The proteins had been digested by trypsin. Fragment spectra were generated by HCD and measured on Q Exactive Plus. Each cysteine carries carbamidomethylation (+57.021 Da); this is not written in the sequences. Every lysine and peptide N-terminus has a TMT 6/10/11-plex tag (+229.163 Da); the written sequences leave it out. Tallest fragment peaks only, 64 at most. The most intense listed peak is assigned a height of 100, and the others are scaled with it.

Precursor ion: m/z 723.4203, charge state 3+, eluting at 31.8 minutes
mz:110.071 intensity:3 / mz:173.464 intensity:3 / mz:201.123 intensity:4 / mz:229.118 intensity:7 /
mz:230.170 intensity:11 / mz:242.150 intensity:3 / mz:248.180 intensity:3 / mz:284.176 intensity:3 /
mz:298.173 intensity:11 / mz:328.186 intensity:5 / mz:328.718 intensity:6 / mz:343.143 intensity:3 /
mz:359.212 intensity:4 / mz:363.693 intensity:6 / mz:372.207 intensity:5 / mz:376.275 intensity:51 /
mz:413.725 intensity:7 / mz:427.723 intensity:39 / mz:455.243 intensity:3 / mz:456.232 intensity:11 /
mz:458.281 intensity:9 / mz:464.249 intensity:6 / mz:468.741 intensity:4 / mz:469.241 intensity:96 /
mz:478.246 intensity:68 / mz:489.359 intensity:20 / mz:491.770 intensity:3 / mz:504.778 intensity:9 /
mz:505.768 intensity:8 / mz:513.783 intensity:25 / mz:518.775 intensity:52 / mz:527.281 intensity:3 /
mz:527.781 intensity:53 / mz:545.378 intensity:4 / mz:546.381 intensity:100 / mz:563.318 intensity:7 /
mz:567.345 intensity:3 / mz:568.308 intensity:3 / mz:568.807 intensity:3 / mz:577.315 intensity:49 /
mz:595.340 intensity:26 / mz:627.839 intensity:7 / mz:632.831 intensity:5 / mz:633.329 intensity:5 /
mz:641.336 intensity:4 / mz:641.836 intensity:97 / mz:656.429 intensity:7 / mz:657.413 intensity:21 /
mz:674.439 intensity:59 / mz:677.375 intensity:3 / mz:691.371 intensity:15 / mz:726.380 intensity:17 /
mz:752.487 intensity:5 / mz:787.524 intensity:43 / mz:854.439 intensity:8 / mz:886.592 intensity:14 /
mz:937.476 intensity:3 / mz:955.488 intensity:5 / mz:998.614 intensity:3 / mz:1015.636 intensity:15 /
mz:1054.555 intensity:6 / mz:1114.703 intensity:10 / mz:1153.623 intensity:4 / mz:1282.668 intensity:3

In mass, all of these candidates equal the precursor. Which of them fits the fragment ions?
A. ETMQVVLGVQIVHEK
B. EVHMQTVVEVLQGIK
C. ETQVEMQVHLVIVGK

Candidate B, EVHMQTVVEVLQGIK.

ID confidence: high
Labelled peaks: {"imm(H)": 110.071, "internal-TV": 201.123, "internal-VE": 229.118, "whole tag": 230.170, "internal-LQ": 242.150, "b3 2+": 298.173, "internal-VVE": 328.186, "b1": 359.212, "b4 2+": 363.693, "y1": 376.275, "b5 2+": 427.723, "b2": 458.281, "b6-H2O 2+": 469.241, "b6 2+": 478.246, "y2": 489.359, "b7-H2O 2+": 518.775, "b7 2+": 527.781, "y3": 546.381, "a3": 567.345, "b8-H2O 2+": 568.308, "b8-NH3 2+": 568.807, "b8 2+": 577.315, "b3": 595.340, "b9-H2O 2+": 632.831, "b9-NH3 2+": 633.329, "b9 2+": 641.836, "y4-H2O": 656.429, "y4-NH3": 657.413, "y4": 674.439, "b10 2+": 691.371, "b4": 726.380, "y5": 787.524, "b5": 854.439, "y6": 886.592, "b6-H2O": 937.476, "b6": 955.488, "y7-NH3": 998.614, "y7": 1015.636, "b7": 1054.555, "y8": 1114.703, "b8": 1153.623, "b9": 1282.668}